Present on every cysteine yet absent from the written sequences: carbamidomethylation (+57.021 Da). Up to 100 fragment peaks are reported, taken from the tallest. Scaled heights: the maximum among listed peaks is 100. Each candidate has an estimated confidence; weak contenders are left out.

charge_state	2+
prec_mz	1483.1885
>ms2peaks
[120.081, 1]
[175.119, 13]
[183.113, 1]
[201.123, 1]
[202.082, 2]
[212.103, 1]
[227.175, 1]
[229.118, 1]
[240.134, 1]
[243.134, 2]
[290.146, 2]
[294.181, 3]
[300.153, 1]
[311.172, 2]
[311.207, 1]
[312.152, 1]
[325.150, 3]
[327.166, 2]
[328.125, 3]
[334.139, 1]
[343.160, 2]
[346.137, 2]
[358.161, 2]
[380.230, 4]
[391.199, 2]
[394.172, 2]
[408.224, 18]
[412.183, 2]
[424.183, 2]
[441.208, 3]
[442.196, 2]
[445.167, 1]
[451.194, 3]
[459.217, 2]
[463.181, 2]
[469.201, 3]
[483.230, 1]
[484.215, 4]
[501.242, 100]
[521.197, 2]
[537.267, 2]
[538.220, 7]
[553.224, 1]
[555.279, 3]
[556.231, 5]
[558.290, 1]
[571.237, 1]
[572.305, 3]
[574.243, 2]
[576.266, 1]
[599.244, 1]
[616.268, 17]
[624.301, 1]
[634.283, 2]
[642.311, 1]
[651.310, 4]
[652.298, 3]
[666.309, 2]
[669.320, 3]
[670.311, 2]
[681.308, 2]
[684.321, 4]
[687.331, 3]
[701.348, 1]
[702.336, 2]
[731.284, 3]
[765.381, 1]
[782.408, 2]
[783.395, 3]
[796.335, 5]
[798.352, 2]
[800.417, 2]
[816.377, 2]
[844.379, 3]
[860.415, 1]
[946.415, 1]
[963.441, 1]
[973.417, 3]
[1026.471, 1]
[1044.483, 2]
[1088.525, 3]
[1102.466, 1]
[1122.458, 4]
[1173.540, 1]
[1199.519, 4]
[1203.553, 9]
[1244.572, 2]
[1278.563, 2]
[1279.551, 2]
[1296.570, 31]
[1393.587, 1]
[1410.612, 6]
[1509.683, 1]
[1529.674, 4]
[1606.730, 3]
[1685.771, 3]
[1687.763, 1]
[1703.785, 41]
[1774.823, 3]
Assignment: EVNSGSLLEDFAPPVNPPEEIDDPNDR (99%)
PTMs: none
Molecular formula: C127H193N33O49
Theoretical neutral mass: 2964.3625 Da
Precursor error: -0.0 ppm
Share of listed intensity explained: 74%
Cleavages seen: 20 of 26
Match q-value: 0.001
Fragment assignments:
ion	m/z
y1 +R	175.119
y2 +D	290.146
y4 +PN	501.242
y5 +D	616.268
y7 +ID	844.379
y8 +E	973.417
y9 +E	1102.466
y10 +P	1199.519
y11 +P	1296.570
y12 +N	1410.612
y13 +V	1509.683
y14 +P	1606.730
y15 +P	1703.785
y16 +A	1774.823
b2 +EV	229.118
b3 +N	343.160
b6 +SGS	574.243
b7 +L	687.331
b8 +L	800.417
b10 +ED	1044.483
y4-H2O	483.230
y4-NH3	484.215
y5-NH3	599.244
y11-H2O	1278.563
y11-NH3	1279.551
y12-NH3	1393.587
y15-H2O	1685.771
b3-H2O	325.150
b4-H2O	412.183
b5-H2O	469.201
b6-H2O	556.231
b7-H2O	669.320
b8-H2O	782.408
b8-NH3	783.395
b10-H2O	1026.471
b11-H2O	1173.540
b12-H2O	1244.572
a2	201.123
internal NS	202.082
internal NP	212.103
internal LL	227.175
internal LE	243.134
internal PPV	294.181
internal PVN	311.172
internal DFA	334.139
internal NSGS	346.137
internal LED	358.161
internal PPVN	408.224
internal EDFA	463.181
internal PPEEID	681.308
imm. F	120.081

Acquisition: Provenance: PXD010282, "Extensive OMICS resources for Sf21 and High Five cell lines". The study's record names Spodoptera frugiperda and Trichoplusia ni. The sample: strain: Sf21; material: cells; extract: tryptic peptides, high pH reversed-phase prefractionated; method: MaxQuant Andromeda peak list, HCD FTMS. Proteolytic enzyme: trypsin. Note that fragments of known charge are reported as if singly charged.